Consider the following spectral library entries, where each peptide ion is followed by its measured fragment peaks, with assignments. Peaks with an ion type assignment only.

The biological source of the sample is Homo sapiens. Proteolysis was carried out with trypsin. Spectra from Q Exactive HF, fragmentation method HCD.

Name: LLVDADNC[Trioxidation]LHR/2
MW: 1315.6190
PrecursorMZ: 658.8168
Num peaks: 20
110.072 5 immonium H
158.094 4 y1-NH3+
175.119 46 y1+
185.164 8 int LV-CO
187.072 6 int DA
187.107 6 int VD-CO
199.181 73 a2+
213.158 5 int LV
215.102 7 int VD
227.175 48 b2+
294.168 7 y2-H2O+
312.178 100 y2+
328.185 5 int LVD
425.261 18 y3+
576.257 11 y4+
690.300 8 y5+
805.327 8 y6+
876.368 12 y7+
991.388 18 y8+
1090.458 9 y9+
ID confidence: high, 90%

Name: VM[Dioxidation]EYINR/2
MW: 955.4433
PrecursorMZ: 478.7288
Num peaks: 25
72.081 87 immonium V
84.045 39 immonium E-H2O
86.097 100 immonium L/I
87.056 2 immonium N
102.055 34 immonium E
112.087 2 immonium R-NH3
136.076 11 immonium Y
158.093 1 y1-NH3+
175.119 17 y1+
200.138 11 int IN-CO
228.133 1 int IN
235.111 17 a2+
263.106 20 b2+
265.087 2 int M[Dioxidation]E-CO
272.135 6 y2-NH3+
289.162 6 y2+
293.080 10 int M[Dioxidation]E
385.220 3 y3-NH3+
392.147 2 b3+
402.245 12 y3+
456.145 2 int M[Dioxidation]EY
565.308 12 y4+
676.342 2 y5-H2O+
694.351 18 y5+
857.382 10 y6+
ID confidence: high, 90%